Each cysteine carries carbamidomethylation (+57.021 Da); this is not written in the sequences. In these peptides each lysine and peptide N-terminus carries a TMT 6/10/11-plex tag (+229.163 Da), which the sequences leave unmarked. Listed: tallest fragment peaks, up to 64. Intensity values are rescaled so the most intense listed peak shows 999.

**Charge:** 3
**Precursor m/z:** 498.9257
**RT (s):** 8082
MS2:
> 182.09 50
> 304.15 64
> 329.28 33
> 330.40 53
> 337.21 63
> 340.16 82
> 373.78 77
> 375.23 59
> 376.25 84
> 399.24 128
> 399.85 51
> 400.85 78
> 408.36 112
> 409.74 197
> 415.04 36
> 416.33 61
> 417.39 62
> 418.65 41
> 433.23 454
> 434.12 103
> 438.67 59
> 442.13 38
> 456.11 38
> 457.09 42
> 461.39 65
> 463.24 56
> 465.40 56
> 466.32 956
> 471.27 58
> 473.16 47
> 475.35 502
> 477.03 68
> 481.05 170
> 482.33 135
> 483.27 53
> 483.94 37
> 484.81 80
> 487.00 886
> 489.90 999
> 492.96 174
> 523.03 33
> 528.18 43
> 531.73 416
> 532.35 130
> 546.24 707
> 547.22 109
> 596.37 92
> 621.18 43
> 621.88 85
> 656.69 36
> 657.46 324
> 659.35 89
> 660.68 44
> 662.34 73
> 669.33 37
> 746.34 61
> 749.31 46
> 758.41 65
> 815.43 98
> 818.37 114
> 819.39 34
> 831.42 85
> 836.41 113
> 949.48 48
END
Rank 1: TAEMSSILEER, confident, 99%
PTMs: only the fixed ones; Formula: C59[13C]4H108N15[15N]O23S; Monoisotopic mass: 1493.7598 Da; Mass error: -3.1 ppm; Matched intensity: 50%; Bonds covered: 6 of 10; Order not shown by the fragments: T1-M4, E10-R11
Identified fragments: y2 304.15, y5^2+ 330.40, y6^2+ 373.78, b5^2+ 375.23, y7-H2O^2+ 408.36, b6-H2O^2+ 409.74, y7^2+ 417.39, y3 433.23, y3 isotope 434.12, b7-H2O^2+ 466.32, b7^2+ 475.35, precursor-H2O^3+ 492.96, b8^2+ 531.73, y4 546.24, b9^2+ 596.37, y5 659.35, b4 662.34, y6 746.34, b5 749.31, y7-H2O 815.43, b6-H2O 818.37, b6-H2O isotope 819.39, b6 836.41, b7 949.48

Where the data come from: Sample from Rattus norvegicus. Recorded for this sample: strain: Han Wistar (RjHan:WI); time: 12 weeks on diet; diet: CDAA and CSAA animals mixed in one TMT plex. Digested with trypsin. Acquisition: CID on Orbitrap Fusion Lumos. Fragment m/z values are accurate only to about 0.5.